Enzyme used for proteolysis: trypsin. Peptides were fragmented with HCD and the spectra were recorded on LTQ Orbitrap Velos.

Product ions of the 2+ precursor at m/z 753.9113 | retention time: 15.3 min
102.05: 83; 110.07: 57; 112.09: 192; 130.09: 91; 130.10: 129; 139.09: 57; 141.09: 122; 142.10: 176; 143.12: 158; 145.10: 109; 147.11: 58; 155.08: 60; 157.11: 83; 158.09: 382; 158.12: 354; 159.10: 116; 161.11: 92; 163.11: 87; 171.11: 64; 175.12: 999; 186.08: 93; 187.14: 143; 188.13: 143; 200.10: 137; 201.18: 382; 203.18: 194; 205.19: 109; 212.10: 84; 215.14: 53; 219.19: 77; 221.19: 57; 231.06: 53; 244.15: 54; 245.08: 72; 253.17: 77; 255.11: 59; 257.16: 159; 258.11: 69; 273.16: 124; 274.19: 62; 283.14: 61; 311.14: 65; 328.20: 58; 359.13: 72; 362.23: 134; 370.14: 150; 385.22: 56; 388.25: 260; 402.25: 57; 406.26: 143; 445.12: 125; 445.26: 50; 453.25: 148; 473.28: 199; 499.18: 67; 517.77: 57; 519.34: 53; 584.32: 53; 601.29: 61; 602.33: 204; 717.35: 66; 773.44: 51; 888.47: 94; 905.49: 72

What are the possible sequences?
[iTRAQ8plex]-TLRDDEAGAVR (confident)

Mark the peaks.
ion	m/z
y1 +R	175.12
y2 +V	274.19
y4 +GA	402.25
y5 +A	473.28
y6 +E	602.33
y7 +D	717.35
b1 +[iTRAQ8plex]-T	406.26
b2 +L	519.34
b5 +RDD	905.49
b5(2+)	453.25
b6(2+) +E	517.77
y1-H2O	157.11
y1-NH3	158.09
y2-NH3	257.16
y3-NH3	328.20
y4-NH3	385.22
y6-H2O	584.32
b4-NH3	773.44
b5-NH3	888.47
internal AGA	200.10
internal EAG	258.11
imm E	102.05
imm R-NH3	112.09

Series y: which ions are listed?
y1, y2, y4, y5, y6 and y7.

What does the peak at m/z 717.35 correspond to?
m/z 717.35 corresponds to y7, i.e. the last 7 residues (DEAGAVR), charge 1+.

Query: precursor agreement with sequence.
Calculated m/z 753.9125 implies an error of -1.6 ppm.